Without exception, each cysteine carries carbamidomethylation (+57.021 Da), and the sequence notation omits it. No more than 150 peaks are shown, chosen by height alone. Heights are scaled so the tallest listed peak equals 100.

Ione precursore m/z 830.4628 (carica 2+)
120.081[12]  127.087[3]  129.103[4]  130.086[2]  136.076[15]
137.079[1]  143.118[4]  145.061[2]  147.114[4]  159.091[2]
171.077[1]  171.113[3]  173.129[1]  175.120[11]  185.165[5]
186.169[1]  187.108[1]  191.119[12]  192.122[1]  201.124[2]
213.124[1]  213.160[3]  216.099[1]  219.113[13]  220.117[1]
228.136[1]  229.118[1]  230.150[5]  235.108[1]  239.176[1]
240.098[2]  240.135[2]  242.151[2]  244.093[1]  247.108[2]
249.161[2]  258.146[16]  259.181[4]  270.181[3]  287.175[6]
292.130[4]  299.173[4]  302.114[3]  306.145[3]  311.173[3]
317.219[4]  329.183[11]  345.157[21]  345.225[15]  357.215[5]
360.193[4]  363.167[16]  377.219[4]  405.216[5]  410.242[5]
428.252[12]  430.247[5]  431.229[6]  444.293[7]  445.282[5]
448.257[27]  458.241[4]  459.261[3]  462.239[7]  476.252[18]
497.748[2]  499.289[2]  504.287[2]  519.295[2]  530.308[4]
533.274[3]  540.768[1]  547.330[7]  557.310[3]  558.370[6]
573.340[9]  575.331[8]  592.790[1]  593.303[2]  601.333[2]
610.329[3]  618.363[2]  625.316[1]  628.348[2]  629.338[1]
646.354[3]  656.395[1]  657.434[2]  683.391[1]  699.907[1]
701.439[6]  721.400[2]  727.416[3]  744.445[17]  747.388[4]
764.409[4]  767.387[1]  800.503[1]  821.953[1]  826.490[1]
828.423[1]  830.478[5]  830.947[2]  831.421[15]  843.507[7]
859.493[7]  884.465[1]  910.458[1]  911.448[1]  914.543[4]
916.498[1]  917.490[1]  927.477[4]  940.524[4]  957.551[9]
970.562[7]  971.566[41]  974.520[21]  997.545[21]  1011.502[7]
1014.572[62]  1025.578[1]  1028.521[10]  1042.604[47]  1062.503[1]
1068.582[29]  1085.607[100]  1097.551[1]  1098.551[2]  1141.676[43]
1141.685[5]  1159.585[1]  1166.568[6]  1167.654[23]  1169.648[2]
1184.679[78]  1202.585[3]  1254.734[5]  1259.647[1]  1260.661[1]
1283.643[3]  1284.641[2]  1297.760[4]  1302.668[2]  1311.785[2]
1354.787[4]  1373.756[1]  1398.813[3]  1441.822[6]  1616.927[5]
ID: AFSGIVAGNVK(carb)EVGIR
Estimated confidence: 90%
Runners-up: none
Mods: carbamylation on K11; Molecular formula: C73H122N22O22; Precursor mass error: +0.4 ppm; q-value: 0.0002; Neutral mass: 1658.911 Da; Residues whose order the peaks leave open: A1-F2, G14-I15
Fragment annotation: 1085.61 y10, 1184.68 y11, 1014.57 y9, 1068.58 y10-NH3, 448.26 a5, 1167.65 y11-NH3, 345.16 b4-H2O, 997.55 y9-NH3, 476.25 b5, 744.45 y6, 363.17 b4, 258.15 int SGI, 345.23 y3, 219.11 b2, 191.12 a2, 120.08 Imm-F, 175.12 y1, 957.55 y8, 573.34 y5, 444.29 y4, 843.51 y7, 1441.82 y14, 185.17 int IV-CO, 357.22 int SGIV, 405.22 int FSGI, 458.24 b5-H2O, 1354.79 y13, 143.12 int GI-CO, 292.13 int FSG, 1297.76 y12, 940.52 y8-NH3, 306.15 b3, 171.11 int GI, 727.42 y6-NH3, 646.35 b7, 213.16 int IV, 557.31 b6-H2O, 270.18 int GIV, 240.14 int SGI-H2O, 499.29 int VK(carb)EV, 201.12 int EV-CO, 618.36 a7, 145.06 int SG, 628.35 b7-H2O, 826.49 y7-NH3, 916.50 b10, 235.11 int FS, 192.12 a2 M+1, 229.12 int EV, 186.17 int IV-CO M+1, 220.12 b2 M+1, 821.95 prec-NH3^2, 228.14 int VAG

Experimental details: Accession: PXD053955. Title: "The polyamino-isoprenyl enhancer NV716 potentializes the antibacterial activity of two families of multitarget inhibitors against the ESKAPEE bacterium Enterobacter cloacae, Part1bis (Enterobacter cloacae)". Biological source: Enterobacter cloacae. For digestion, trypsin was used. Mass spectrometer used: Q Exactive Plus. Fragment peaks have been charge-reduced to 1+ wherever their charge could be determined.